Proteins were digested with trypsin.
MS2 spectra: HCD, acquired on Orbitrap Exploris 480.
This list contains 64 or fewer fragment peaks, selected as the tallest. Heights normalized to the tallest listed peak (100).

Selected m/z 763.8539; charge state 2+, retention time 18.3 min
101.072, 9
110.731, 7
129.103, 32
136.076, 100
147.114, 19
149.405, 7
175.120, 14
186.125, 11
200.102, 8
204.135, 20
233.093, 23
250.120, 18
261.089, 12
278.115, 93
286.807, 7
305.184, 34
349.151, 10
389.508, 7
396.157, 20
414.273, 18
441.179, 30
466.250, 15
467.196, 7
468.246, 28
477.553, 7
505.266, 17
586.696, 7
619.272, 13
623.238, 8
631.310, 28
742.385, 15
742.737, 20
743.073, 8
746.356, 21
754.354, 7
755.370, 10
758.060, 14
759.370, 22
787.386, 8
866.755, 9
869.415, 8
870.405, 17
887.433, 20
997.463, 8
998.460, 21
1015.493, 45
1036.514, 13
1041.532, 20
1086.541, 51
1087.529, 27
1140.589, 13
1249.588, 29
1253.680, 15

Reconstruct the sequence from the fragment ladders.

Neutral mass 1525.693 Da (precursor m/z 763.8539, 2+).

y series | from C-terminus | start H2O + H+ (19.018):
y1 147.114: +128.096 = K
y2 204.135: +57.021 = G
y3 305.184: +101.049 = T
y4 468.246: +163.062 = Y
y5 631.310: +163.064 = Y
y6 759.370: +128.060 = Q
y7 887.433: +128.063 = Q
y8 1015.493: +128.060 = Q
y9 1086.541: +71.048 = A
y10 1249.588: +163.047 = Y
Difference between MH+ and the last y ion: 277.11 = a gap that may be N + Y (this step gives no order)

b ladder as read from the N-terminus, with a proton (1.007) as the base:
b2 278.115: +277.108 = a gap that may be N + Y (this step gives no order)
b3 441.179: +163.064 = Y

Sequence with mass gaps: [277.108 Da]YAQQQYYTGK.

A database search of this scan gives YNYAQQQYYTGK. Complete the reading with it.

- YN: calculated 277.106, observed 277.108
The whole peptide comes to 1525.684 Da, against 1525.693 measured.

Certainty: high
Fragment annotation:
m/z 101.07: imm. Q
m/z 129.10: y1-H2O+
m/z 136.08: imm. Y
m/z 147.11: y1+
m/z 186.13: y2-H2O+
m/z 200.10: int. AQ
m/z 204.14: y2+
m/z 250.12: a2+
m/z 261.09: b2-NH3+
m/z 278.12: b2+
m/z 305.18: y3+
m/z 349.15: int. NYA
m/z 441.18: b3+
m/z 468.25: y4+
m/z 631.31: y5+
m/z 759.37: y6+
m/z 869.42: y7-H2O+
m/z 870.41: y7-NH3+
m/z 887.43: y7+
m/z 998.46: y8-NH3+
m/z 1015.49: y8+
m/z 1086.54: y9+
m/z 1249.59: y10+